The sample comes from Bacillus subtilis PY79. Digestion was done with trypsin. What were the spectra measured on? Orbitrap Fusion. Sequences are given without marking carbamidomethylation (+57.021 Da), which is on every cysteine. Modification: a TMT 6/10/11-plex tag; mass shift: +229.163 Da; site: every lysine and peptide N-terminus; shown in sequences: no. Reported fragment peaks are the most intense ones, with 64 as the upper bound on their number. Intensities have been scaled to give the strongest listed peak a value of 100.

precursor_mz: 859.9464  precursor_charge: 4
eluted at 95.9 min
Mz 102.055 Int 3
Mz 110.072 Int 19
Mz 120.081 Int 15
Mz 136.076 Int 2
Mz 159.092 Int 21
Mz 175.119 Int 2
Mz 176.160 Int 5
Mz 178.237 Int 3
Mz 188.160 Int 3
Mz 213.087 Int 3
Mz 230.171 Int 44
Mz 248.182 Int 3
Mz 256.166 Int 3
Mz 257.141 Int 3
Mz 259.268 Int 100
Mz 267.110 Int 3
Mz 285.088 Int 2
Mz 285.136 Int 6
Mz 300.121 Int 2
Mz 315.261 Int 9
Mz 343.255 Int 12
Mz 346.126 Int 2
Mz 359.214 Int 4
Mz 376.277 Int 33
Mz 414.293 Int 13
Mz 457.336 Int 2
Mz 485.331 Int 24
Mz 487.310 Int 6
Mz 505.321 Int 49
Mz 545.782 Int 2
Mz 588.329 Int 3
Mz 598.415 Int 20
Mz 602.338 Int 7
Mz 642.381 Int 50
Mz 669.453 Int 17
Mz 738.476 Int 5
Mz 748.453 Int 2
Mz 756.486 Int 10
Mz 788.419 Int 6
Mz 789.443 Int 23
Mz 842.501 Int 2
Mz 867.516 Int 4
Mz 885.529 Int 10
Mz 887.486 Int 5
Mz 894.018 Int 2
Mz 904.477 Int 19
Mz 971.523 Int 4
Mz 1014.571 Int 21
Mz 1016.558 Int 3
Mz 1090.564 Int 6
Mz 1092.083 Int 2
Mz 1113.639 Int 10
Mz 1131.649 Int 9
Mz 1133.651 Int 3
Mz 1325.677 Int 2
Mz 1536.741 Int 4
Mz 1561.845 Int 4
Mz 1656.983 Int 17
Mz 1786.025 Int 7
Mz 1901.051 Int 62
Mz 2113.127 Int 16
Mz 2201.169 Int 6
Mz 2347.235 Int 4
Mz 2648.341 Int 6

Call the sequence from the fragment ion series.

Converting the precursor at m/z 859.9464 (4+) to neutral mass gives 3435.756 Da.

y series, C-terminal residue first, counted from water plus a proton (19.018):
y1 376.277: +357.259 = K(+229.16)
y2 505.321: +129.044 = E
y3 642.381: +137.060 = H
y4 789.443: +147.062 = F
y5 904.477: +115.034 = D
y6 1090.564: +186.087 = W
y(n) 1536.741: +446.177 = unidentified residues
Subtracting the last y ion from MH+: 1900.02 = unidentified residues

In the b series, reading runs from the N-terminus and begins at a proton (1.007):
b1 343.255: +342.248 = L/I with the terminal +229.16
b2 414.293: +71.038 = A
b3 485.331: +71.038 = A
b4 598.415: +113.084 = L/I
b5 669.453: +71.038 = A
b6 756.486: +87.033 = S
b7 885.529: +129.043 = E
b8 1014.571: +129.042 = E
b9 1113.639: +99.068 = V
b11 1656.983: +543.344 = a mass that would fit K(+229.16) + W
b12 1786.025: +129.042 = E
b13 1901.051: +115.026 = D
b15 2113.127: +212.076 = a mass that would fit D + P
b17 2347.235: +234.108 = a mass that would fit A + Y, or F + S, or H + P
b19 2648.341: +301.106 = a mass that would fit D + W

Putting the steps together: LAALASEEV[543.344]ED[212.076][234.108]WDFHEK. This is not a full sequence. L is written for L/I.

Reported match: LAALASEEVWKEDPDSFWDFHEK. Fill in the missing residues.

- WK[TMT6plex]: calculated 543.337, observed 543.344
- PD: calculated 212.080, observed 212.076
- SF: calculated 234.100, observed 234.108
Its calculated mass is 3435.760 Da, and the precursor gives 3435.756.

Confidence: confident, 99%
Assignments:
102.055 → immonium E
110.072 → immonium H
120.081 → immonium F
159.092 → immonium W
213.087 → int DP
230.171 → intact tag
256.166 → int AAL
257.141 → int FH-CO
267.110 → int HE
285.136 → int FH
300.121 → int PDS
315.261 → a1
343.255 → b1
346.126 → int SEE
376.277 → y1
414.293 → b2
457.336 → a3
485.331 → b3
487.310 → y2-H2O
505.321 → y2
545.782 → y6²⁺
598.415 → b4
602.338 → int KED
642.381 → y3
669.453 → b5
738.476 → b6-H2O
756.486 → b6
788.419 → int WKED
789.443 → y4
867.516 → b7-H2O
885.529 → b7
904.477 → y5
1014.571 → b8
1090.564 → y6
1092.083 → b16-NH3²⁺
1113.639 → b9
1536.741 → y10
1656.983 → b11
1786.025 → b12
1901.051 → b13
2113.127 → b15
2347.235 → b17
2648.341 → b19